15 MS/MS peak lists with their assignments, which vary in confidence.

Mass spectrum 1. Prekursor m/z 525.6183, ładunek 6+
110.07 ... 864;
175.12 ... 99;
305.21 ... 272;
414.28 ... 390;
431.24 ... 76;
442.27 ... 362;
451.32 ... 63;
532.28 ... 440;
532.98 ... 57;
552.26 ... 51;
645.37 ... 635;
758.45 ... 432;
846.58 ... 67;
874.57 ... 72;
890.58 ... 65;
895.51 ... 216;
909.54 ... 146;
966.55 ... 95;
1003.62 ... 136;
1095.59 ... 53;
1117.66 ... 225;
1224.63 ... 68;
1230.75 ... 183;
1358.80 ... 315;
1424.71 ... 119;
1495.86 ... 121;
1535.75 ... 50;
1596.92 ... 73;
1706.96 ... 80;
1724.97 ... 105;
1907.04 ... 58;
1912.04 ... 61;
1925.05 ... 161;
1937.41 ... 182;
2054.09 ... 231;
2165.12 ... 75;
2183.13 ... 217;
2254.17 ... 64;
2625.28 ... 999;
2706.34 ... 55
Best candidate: [+304.2071]-HK[+304.2071]ENLQHTQAEEEAHLLTQQR
Est. probability: 99%
PTMs: a TMTpro tag on the N-terminus and a TMTpro tag on K2
Protein match: Serine/threonine-protein kinase TAO3 (Taok3, Q8BYC6)
Identified fragments:
110.07 immonium H
175.12 y(1)
305.21 intact tag
414.28 a(1)
431.24 y(3)
442.27 b(1)
532.28 y(4)
532.98 b(8)^3
645.37 y(5)
758.45 y(6)
846.58 a(2)
874.57 b(2)
895.51 y(7)
966.55 y(8)
1003.62 b(3)
1095.59 y(9)
1117.66 b(4)
1224.63 y(10)
1230.75 b(5)
1358.80 b(6)
1424.71 y(12)
1495.86 b(7)
1535.75 y(13)-NH3
1596.92 b(8)
1706.96 b(9)-H2O
1724.97 b(9)
1907.04 b(11)-H2O
1925.05 b(11)
2054.09 b(12)
2165.12 b(13)-H2O
2183.13 b(13)
2254.17 b(14)

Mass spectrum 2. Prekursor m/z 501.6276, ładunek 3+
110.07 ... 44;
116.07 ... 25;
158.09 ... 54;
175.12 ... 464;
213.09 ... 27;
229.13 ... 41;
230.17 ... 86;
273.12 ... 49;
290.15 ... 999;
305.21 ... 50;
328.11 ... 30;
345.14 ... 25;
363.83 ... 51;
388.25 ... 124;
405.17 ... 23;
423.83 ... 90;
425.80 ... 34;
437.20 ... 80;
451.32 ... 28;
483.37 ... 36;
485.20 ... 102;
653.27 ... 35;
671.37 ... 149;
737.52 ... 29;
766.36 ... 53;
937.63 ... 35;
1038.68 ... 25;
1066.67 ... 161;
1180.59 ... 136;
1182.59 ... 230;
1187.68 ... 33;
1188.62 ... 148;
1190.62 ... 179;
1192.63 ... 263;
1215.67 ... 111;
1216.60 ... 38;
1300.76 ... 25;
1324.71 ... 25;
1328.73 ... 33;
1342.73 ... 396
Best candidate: [+304.2071]-K[+304.2071]LSEC[+45.9877]LR
Est. probability: 90%
Identified fragments:
158.09 y(1)-NH3
175.12 y(1)
305.21 intact tag
425.80 b(2)^2
437.20 y(3)
653.27 y(5)
737.52 b(1)
766.36 y(6)
937.63 b(3)
1038.68 a(4)
1066.67 b(4)
1187.68 a(5)
1215.67 b(5)

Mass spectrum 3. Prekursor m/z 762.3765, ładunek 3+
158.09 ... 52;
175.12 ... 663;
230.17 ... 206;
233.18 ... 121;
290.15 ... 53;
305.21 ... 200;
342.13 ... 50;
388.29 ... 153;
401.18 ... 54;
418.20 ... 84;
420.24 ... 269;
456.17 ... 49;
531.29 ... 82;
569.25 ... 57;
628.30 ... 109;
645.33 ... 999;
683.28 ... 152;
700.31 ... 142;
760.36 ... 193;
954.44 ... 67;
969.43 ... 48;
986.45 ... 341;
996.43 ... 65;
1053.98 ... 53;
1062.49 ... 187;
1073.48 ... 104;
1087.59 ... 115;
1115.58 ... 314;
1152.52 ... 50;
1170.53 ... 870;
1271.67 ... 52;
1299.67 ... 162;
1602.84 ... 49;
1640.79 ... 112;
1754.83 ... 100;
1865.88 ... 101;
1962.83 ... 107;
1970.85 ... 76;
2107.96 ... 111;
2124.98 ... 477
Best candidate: [+304.2071]-DC[+45.9877]NK[+304.2071]PSPEDNIQDR
Est. probability: 90%
Protein match: Ceruloplasmin (Cp, Q61147)
Identified fragments:
158.09 y(1)-NH3
175.12 y(1)
290.15 y(2)
305.21 intact tag
342.13 internal PED
401.18 y(3)-NH3
418.20 y(3)
420.24 b(1)
456.17 internal PEDN
531.29 y(4)
628.30 y(5)-NH3
645.33 y(5)
683.28 b(3)
760.36 y(6)
969.43 y(8)-NH3
986.45 y(8)
1073.48 y(9)
1087.59 a(4)
1115.58 b(4)
1152.52 y(10)-H2O
1170.53 y(10)
1271.67 a(6)
1299.67 b(6)
1602.84 y(11)
1640.79 b(9)
1754.83 b(10)
1865.88 y(13)

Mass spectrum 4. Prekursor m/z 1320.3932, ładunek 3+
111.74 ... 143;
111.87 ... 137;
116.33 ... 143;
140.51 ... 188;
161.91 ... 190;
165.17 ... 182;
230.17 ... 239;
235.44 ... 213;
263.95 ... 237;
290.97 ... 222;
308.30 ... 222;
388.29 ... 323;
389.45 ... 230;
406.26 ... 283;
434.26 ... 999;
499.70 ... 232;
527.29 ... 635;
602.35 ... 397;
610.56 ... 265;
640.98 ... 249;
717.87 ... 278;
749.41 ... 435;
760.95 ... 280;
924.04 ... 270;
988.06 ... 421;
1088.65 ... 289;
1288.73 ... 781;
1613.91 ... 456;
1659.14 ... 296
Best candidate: [+304.2071]-EPAFPELK[+304.2071]PNLEPM[+15.9949]QPEVPAPVVGLQPPASR
Est. probability: 60%
Other candidates: something unlisted (confidence 40%)
Identified fragments:
406.26 a(1)
434.26 b(1)
527.29 y(5)
602.35 b(3)
749.41 b(4)
760.95 b(8)^2
1288.73 y(13)
1613.91 y(16)

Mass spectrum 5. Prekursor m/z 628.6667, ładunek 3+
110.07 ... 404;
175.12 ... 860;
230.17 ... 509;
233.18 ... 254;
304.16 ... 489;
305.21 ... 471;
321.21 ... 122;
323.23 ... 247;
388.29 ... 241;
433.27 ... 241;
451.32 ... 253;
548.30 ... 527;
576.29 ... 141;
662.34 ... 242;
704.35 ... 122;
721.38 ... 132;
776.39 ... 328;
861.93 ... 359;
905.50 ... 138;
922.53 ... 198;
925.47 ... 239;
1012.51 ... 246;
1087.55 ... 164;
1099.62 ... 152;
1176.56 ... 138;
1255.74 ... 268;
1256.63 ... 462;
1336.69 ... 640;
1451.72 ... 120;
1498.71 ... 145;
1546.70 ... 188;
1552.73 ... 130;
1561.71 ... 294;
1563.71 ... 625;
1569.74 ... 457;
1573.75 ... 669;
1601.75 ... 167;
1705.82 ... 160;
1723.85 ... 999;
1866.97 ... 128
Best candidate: [+304.2071]-QDNNWGK[+304.2071]EER
Est. probability: 99%
PTMs: a TMTpro tag on the N-terminus and a TMTpro tag on K7
Protein match: Galectin-3 (Lgals3, P16110)
Identified fragments:
175.12 y(1)
304.16 y(2)
305.21 intact tag
433.27 b(1)
548.30 b(2)
662.34 b(3)
776.39 b(4)
905.50 y(5)-NH3
922.53 y(5)
1336.69 y(8)
1451.72 y(9)

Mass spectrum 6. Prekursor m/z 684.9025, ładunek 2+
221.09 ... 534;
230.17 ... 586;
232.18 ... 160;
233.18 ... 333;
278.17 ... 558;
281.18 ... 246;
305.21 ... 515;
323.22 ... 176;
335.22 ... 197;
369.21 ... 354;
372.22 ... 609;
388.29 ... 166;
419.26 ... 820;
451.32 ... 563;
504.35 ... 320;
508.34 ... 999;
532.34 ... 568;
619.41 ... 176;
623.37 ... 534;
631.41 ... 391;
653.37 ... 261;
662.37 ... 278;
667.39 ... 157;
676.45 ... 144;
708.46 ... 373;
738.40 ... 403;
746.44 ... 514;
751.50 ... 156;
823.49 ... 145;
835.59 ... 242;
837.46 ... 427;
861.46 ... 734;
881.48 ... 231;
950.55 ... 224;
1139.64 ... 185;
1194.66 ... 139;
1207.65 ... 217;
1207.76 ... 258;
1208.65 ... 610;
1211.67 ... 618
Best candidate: [+304.2071]-NIVDDGK[+304.2071]
Est. probability: 99%
PTMs: a TMTpro tag on the N-terminus and a TMTpro tag on K7
Protein match: tRNA (adenine(58)-N(1))-methyltransferase non-catalytic subunit TRM6 (Trmt6, Q8CE96)
Identified fragments:
305.21 intact tag
419.26 b(1)
451.32 y(1)
504.35 a(2)
508.34 y(2)
532.34 b(2)
623.37 y(3)
631.41 b(3)
738.40 y(4)
746.44 b(4)
837.46 y(5)
861.46 b(5)
950.55 y(6)

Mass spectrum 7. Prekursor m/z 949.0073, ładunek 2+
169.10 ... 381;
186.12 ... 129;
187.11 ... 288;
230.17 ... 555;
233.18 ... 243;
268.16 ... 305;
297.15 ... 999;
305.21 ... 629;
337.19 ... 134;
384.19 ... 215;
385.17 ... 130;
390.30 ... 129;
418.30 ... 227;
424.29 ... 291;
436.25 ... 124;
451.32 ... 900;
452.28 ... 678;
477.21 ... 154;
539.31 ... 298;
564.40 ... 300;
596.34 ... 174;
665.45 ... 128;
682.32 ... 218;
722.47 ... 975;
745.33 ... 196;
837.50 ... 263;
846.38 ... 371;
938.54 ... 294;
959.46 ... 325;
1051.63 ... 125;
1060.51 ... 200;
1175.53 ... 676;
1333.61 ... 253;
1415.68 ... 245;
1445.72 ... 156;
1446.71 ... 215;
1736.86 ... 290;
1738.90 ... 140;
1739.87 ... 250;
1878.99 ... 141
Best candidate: [+304.2071]-FSGC[+45.9877]TLTDGTLK[+304.2071]
Est. probability: 90%
Protein match: Vacuolar protein sorting-associated protein 53 homolog (Vps53, Q8CCB4)
Identified fragments:
305.21 intact tag
424.29 a(1)
451.32 y(1)
452.28 b(1)
539.31 b(2)
564.40 y(2)
596.34 b(3)
665.45 y(3)
722.47 y(4)
745.33 b(4)
837.50 y(5)
846.38 b(5)
938.54 y(6)
959.46 b(6)
1051.63 y(7)
1060.51 b(7)
1175.53 b(8)
1333.61 b(10)
1445.72 y(11)

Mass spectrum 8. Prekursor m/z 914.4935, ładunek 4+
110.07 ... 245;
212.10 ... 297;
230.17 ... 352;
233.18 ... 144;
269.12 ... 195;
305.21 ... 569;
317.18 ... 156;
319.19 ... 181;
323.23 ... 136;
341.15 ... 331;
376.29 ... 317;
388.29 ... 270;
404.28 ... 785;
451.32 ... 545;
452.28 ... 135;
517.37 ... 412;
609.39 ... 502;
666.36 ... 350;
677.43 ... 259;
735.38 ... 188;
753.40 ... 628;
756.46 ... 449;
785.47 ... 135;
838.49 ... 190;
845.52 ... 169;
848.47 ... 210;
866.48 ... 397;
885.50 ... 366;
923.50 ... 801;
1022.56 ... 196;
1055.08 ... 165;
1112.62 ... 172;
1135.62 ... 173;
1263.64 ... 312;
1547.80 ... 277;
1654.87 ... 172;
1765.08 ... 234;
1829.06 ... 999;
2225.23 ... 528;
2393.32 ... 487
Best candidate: [+304.2071]-VLC[+45.9877]SLGPNEPAPFK[+304.2071]PEGELHEFGTK[+304.2071]
Est. probability: 90%
Protein match: Neurobeachin-like protein 2 (Nbeal2, Q6ZQA0)
Identified fragments:
110.07 immonium H
212.10 internal PN
269.12 internal GPN
305.21 intact tag
341.15 internal PNE
376.29 a(1)
404.28 b(1)
451.32 y(1)
517.37 b(2)
609.39 y(3)
666.36 b(3)
677.43 internal PFK[+304.2071]
735.38 b(4)-H2O
753.40 b(4)
756.46 y(4)
838.49 a(5)
845.52 internal PAPFK[+304.2071]
848.47 b(5)-H2O
866.48 b(5)
885.50 y(5)
923.50 b(6)
1022.56 y(6)
1055.08 y(13)-H2O^2
1112.62 y(14)^2
1263.64 b(9)
1547.80 y(11)

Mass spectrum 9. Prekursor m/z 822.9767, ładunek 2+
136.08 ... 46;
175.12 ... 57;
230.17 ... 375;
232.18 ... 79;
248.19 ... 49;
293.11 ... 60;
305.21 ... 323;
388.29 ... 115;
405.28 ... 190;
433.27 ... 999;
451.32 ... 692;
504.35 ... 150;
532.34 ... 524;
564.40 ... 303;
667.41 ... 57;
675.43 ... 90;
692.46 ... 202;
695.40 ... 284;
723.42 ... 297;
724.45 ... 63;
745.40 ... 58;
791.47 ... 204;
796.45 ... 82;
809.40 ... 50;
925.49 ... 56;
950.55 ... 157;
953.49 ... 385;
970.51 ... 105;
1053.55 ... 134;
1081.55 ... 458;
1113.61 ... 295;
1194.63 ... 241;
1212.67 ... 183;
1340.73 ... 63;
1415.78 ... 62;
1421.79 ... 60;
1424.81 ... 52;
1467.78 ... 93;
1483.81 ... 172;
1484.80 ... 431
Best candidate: [+304.2071]-QVYEEQIK[+304.2071]
Est. probability: 99%
PTMs: a TMTpro tag on the N-terminus and a TMTpro tag on K8
Protein match: Rho GTPase-activating protein 25 (Arhgap25, Q8BYW1)
Identified fragments:
136.08 immonium Y
293.11 internal YE
305.21 intact tag
405.28 a(1)
433.27 b(1)
451.32 y(1)
504.35 a(2)
532.34 b(2)
564.40 y(2)
667.41 a(3)
675.43 y(3)-NH3
692.46 y(3)
695.40 b(3)
925.49 a(5)
950.55 y(5)
953.49 b(5)
1053.55 a(6)
1081.55 b(6)
1113.61 y(6)
1194.63 b(7)
1212.67 y(7)

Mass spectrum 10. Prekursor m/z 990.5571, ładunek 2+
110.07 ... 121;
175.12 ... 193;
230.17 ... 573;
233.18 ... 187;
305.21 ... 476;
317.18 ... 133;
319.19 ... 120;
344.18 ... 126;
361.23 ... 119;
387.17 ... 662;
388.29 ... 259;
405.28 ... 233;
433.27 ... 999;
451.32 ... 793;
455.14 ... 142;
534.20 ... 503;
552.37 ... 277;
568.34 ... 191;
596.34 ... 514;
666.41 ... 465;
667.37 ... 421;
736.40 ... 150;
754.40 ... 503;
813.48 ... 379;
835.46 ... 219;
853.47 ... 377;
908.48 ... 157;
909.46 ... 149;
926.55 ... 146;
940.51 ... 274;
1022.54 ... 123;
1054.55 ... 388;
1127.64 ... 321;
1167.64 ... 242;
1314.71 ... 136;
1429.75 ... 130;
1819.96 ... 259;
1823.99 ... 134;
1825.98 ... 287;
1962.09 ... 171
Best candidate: [+304.2071]-QYASVSNLFNTK[+304.2071]
Est. probability: 99%
PTMs: a TMTpro tag on the N-terminus and a TMTpro tag on K12
Protein match: Nesprin-2 (Syne2, Q6ZWQ0)
Identified fragments:
305.21 intact tag
405.28 a(1)
433.27 b(1)
451.32 y(1)
552.37 y(2)
568.34 a(2)
596.34 b(2)
666.41 y(3)
667.37 b(3)
736.40 b(4)-H2O
754.40 b(4)
813.48 y(4)
835.46 b(5)-H2O
853.47 b(5)
940.51 b(6)
1054.55 b(7)
1127.64 y(7)
1167.64 b(8)
1314.71 b(9)

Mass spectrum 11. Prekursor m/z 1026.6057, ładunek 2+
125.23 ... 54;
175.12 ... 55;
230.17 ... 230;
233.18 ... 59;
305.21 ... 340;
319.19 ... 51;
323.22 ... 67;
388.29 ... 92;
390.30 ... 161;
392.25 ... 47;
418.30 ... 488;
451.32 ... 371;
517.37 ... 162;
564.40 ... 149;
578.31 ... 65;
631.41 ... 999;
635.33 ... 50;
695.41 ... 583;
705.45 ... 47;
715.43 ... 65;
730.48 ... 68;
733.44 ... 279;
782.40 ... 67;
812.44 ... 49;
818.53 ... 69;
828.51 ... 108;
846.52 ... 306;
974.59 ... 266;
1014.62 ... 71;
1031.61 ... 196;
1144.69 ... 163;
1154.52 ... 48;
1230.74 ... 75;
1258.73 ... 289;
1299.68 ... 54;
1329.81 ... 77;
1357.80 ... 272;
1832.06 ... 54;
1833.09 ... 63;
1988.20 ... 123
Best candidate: [+304.2071]-IVDTIQGLNVPM[+15.9949]K[+304.2071]
Est. probability: 99%
PTMs: a TMTpro tag on the N-terminus, oxidation on M12 and a TMTpro tag on K13
Protein match: Nuclear pore complex protein Nup214 (Nup214, Q80U93)
Identified fragments:
305.21 intact tag
390.30 a(1)
418.30 b(1)
451.32 y(1)
517.37 b(2)
631.41 y(3)-CH4SO
695.41 y(3)
705.45 a(4)
715.43 b(4)-H2O
730.48 y(4)-CH4SO
733.44 b(4)
818.53 a(5)
828.51 b(5)-H2O
846.52 b(5)
974.59 b(6)
1031.61 b(7)
1144.69 b(8)
1230.74 a(9)
1258.73 b(9)
1329.81 a(10)
1357.80 b(10)

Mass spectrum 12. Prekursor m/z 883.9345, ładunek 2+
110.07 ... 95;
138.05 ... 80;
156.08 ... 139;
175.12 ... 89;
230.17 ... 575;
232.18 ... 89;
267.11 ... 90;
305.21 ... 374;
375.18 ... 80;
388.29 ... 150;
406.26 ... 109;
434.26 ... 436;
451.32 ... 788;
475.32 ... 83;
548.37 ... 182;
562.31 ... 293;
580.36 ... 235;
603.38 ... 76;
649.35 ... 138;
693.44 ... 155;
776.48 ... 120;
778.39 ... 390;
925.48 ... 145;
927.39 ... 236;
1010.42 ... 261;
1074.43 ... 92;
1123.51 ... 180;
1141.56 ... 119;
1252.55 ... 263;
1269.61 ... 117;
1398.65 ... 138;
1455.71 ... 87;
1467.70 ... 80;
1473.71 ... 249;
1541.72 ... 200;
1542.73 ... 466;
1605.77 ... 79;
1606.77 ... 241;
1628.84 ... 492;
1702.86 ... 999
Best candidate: [+304.2071]-EQSEC[+45.9877]M[+15.9949]LEK[+304.2071]
Est. probability: 90%
Protein match: Heat shock 70 kDa protein 12B (Hspa12b, Q9CZJ2)
Identified fragments:
305.21 intact tag
406.26 a(1)
434.26 b(1)
451.32 y(1)
562.31 b(2)
580.36 y(2)
649.35 b(3)
693.44 y(3)
776.48 y(4)-CH4SO
778.39 b(4)
925.48 y(5)-CH4SO
927.39 b(5)
1010.42 b(6)-CH4SO
1074.43 b(6)
1123.51 b(7)-CH4SO
1141.56 y(7)-CH4SO
1252.55 b(8)-CH4SO
1269.61 y(8)-CH4SO

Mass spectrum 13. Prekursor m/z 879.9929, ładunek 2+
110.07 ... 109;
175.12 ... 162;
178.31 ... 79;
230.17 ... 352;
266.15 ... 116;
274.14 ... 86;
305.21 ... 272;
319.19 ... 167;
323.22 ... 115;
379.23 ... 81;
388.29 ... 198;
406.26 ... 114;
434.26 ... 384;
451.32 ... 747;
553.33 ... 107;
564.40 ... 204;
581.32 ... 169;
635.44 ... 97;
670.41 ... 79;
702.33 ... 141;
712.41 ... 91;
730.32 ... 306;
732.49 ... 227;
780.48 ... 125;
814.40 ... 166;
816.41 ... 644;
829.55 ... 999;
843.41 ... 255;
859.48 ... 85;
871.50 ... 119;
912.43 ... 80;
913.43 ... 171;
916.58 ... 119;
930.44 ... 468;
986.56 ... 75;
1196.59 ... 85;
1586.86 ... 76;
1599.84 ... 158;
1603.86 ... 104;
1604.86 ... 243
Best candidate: [+304.2071]-EFC[+45.9877]LSPPALK[+304.2071]
Est. probability: 90%
Protein match: Complement component C7 (C7, D3YXF5)
Identified fragments:
266.15 internal PPA
305.21 intact tag
379.23 internal PPAL
406.26 a(1)
434.26 b(1)
451.32 y(1)
553.33 a(2)
564.40 y(2)
581.32 b(2)
635.44 y(3)
702.33 a(3)
730.32 b(3)
732.49 y(4)
829.55 y(5)
843.41 b(4)
912.43 b(5)-H2O
916.58 y(6)
930.44 b(5)

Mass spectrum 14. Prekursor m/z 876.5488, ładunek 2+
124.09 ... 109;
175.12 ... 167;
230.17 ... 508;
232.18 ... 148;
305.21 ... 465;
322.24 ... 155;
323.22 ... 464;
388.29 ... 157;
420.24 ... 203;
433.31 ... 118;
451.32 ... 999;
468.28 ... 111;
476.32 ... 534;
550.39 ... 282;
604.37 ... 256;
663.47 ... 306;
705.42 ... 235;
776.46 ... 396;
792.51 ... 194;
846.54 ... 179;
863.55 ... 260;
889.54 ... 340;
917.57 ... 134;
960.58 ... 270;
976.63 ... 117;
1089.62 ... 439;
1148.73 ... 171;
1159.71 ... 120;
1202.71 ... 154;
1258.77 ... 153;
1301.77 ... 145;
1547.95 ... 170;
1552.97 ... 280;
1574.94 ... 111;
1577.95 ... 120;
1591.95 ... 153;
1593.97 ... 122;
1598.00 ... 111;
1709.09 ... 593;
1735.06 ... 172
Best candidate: [+304.2071]-ISRLDAELVK[+304.2071]
Est. probability: 70%
Other candidates: [+304.2071]-ISRDLAELVK[+304.2071] (confidence 30%)
Identified fragments for the leading candidate:
305.21 intact tag
433.31 y(1)-H2O
451.32 y(1)
550.39 y(2)
663.47 y(3)
792.51 y(4)
863.55 y(5)
889.54 b(5)
960.58 b(6)
1089.62 b(7)
1202.71 b(8)
1301.77 b(9)

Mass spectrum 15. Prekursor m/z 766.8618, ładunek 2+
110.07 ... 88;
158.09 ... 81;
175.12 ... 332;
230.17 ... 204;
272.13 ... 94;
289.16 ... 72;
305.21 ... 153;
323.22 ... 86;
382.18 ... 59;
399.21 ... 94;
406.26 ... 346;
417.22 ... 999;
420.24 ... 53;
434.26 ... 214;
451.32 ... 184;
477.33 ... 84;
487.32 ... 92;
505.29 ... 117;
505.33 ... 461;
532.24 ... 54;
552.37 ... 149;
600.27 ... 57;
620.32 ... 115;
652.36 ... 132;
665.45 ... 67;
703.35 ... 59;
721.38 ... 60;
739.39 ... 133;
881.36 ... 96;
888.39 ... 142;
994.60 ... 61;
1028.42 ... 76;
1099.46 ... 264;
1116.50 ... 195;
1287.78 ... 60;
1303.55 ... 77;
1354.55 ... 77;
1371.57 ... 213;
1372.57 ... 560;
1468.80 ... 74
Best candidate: [+304.2071]-EAFSC[+45.9877]IDQNR
Est. probability: 90%
Protein match: Myosin regulatory light chain 2, atrial isoform (Myl7, Q9QVP4)
Identified fragments:
158.09 y(1)-NH3
175.12 y(1)
272.13 y(2)-NH3
289.16 y(2)
305.21 intact tag
399.21 y(3)-H2O
406.26 a(1)
417.22 y(3)
434.26 b(1)
505.29 b(2)
532.24 y(4)
652.36 b(3)
721.38 b(4)-H2O
739.39 b(4)
881.36 y(7)
888.39 b(5)
1028.42 y(8)
1099.46 y(9)
1116.50 b(7)

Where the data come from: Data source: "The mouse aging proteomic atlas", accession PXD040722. This sample is of Mus musculus origin. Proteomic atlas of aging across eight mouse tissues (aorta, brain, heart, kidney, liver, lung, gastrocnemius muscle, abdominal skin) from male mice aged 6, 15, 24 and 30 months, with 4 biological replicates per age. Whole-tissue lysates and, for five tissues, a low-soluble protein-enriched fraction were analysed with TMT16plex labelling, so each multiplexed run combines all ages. The sample was digested using trypsin. MS instrument: Orbitrap Fusion Lumos.